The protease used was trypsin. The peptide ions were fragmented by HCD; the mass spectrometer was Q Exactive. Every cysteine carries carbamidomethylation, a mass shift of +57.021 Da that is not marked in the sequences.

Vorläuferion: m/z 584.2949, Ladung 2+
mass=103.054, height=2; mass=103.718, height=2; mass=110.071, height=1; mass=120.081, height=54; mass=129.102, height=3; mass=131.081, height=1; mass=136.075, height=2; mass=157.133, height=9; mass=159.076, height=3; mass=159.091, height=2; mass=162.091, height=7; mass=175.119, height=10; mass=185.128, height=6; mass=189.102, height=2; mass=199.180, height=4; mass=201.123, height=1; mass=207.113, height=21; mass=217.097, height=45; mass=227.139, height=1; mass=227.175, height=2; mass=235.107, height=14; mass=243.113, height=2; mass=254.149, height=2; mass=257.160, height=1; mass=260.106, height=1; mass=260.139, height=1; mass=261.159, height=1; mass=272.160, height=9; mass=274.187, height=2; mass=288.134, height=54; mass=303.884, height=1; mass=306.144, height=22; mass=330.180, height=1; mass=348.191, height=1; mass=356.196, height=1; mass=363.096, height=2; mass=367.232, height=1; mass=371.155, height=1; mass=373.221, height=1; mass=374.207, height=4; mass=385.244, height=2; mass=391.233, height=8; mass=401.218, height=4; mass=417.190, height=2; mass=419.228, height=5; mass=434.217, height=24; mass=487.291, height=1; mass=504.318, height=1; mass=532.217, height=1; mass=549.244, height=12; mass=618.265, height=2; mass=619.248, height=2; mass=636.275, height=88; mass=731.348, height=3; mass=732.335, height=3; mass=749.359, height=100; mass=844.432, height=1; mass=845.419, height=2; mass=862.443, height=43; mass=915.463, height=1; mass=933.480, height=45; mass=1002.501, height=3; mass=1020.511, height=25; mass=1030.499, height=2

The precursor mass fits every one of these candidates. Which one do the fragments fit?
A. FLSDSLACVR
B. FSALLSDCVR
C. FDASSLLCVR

B, peptide FSALLSDCVR.

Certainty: 99%
Fragment ions: F immonium (120.081); internal-SA-CO (131.081); internal-AL-CO (157.133); internal-SA (159.076); y1 (175.119); internal-AL (185.128); internal-LL-CO (199.180); internal-LS (201.123); a2 (207.113); b2-H2O (217.097); internal-LL (227.175); b2 (235.107); internal-SAL-H2O (254.149); y2-NH3 (257.160); internal-CV (260.106); internal-SAL (272.160); y2 (274.187); b3-H2O (288.134); b3 (306.144); internal-SDC (363.096); internal-SALL (385.244); a4 (391.233); b4-H2O (401.218); y3-NH3 (417.190); b4 (419.228); y3 (434.217); y4-NH3 (532.217); y4 (549.244); y5-H2O (618.265); y5-NH3 (619.248); y5 (636.275); y6-H2O (731.348); y6-NH3 (732.335); y6 (749.359); y7-H2O (844.432); y7-NH3 (845.419); y7 (862.443); y8-H2O (915.463); y8 (933.480); y9-H2O (1002.501); y9 (1020.511)